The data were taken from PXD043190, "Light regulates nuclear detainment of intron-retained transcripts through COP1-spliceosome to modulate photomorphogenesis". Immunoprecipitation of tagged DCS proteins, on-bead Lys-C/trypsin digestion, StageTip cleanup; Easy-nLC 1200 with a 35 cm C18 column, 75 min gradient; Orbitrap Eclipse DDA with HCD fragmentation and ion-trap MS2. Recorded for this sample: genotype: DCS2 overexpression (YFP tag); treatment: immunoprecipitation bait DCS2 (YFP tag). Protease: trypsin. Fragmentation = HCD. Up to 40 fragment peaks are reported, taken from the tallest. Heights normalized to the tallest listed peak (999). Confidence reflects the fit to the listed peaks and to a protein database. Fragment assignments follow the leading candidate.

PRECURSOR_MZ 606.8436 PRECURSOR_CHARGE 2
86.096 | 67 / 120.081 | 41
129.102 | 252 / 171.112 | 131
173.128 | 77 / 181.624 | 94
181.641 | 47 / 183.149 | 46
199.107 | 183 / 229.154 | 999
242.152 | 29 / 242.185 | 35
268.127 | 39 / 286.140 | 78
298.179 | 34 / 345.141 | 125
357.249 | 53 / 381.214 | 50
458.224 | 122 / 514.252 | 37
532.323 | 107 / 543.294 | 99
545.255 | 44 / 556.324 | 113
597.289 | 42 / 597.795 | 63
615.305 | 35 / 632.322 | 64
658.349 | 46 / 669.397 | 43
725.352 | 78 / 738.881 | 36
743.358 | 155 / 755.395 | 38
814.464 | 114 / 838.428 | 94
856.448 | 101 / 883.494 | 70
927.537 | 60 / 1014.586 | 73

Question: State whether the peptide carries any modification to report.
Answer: Modifications to report: none.

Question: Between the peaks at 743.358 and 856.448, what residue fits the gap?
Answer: The gap amounts to 113.090; the matching residue is leucine or isoleucine (L/I) at residue mass 113.084.

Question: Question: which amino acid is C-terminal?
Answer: L/I (leucine or isoleucine).

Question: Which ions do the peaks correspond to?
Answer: 229.154 is y2, 199.107 is b2, 743.358 is b7, 171.112 is a2, 345.141 is internal SEQ, 458.224 is internal LSEQ, 814.464 is y7, 556.324 is y10^2+, 856.448 is b8, 838.428 is b8-H2O, 725.352 is b7-H2O, 286.140 is b3, 1014.586 is y9, 86.096 is L/I immonium, 927.537 is y8, 357.249 is y3, 381.214 is b4-H2O, 597.289 is b6-H2O, 268.127 is b3-H2O, 514.252 is internal PSLSE, 242.185 is internal LK, 615.305 is b6, 298.179 is internal PSL, 242.152 is internal QL

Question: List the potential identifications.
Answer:
1) TPSLSEQLKPL, 99%

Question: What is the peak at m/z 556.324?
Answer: The m/z 556.324 peak is y10^2+, meaning the last 10 residues (PSLSEQLKPL), charge 2+.

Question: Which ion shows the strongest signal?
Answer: m/z 229.154 = y2; the last 2 residues (PL), charge 1+.